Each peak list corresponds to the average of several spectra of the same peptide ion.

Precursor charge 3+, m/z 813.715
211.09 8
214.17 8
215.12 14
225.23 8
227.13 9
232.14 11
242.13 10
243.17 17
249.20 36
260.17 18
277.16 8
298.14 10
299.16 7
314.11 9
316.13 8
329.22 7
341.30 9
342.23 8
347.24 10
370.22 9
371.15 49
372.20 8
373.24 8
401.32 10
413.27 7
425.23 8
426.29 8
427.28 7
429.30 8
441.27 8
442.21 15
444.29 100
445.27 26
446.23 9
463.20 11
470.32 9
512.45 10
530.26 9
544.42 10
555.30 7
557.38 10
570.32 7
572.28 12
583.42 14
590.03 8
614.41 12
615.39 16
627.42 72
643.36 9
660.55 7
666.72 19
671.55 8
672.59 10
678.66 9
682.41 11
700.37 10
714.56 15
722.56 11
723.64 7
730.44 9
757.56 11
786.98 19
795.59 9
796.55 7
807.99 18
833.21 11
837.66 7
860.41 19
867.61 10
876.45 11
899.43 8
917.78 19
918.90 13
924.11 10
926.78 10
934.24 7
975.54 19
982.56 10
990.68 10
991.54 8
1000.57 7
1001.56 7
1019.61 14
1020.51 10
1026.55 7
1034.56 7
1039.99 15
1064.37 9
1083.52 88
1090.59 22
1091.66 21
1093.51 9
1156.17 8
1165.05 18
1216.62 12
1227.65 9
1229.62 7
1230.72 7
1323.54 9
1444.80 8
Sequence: QMQAEC[+57.0215]TFTN[+0.9840]HAFDSLIPSLK 99%
Mods: carbamidomethylation on C6 and deamidation on N10
Molecular formula: C106H163N27O35S2
Calculated monoisotopic mass: 2438.1246 Da
Share of listed intensity explained: 31%
Bond coverage: 11 of 20
Assignments: 232.14 [a2], 242.13 [b2-H2O or y2-H2O], 243.17 [y2-NH3 or b2-NH3], 260.17 [y2], 329.22 [y3-H2O], 347.24 [y3], 371.15 [b3-NH3], 372.20 [b3-NH3 13C], 441.27 [b4-H2O], 442.21 [b4-NH3], 444.29 [y4], 445.27 [y4 13C], 557.38 [y5], 570.32 [b5-H2O], 614.41 [y11++], 722.56 [y13++], 757.56 [y7], 807.99 [parent-H2O+++], 876.45 [b15-H2O++], 926.78 [y16++], 1019.61 [y9], 1020.51 [y9 13C], 1026.55 [y18++], 1156.17 [y20++], 1227.65 [y11]

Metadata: The sample comes from Escherichia coli. Fragmented using HCD. Low-resolution MS/MS; allow 0.5 m/z on fragment masses.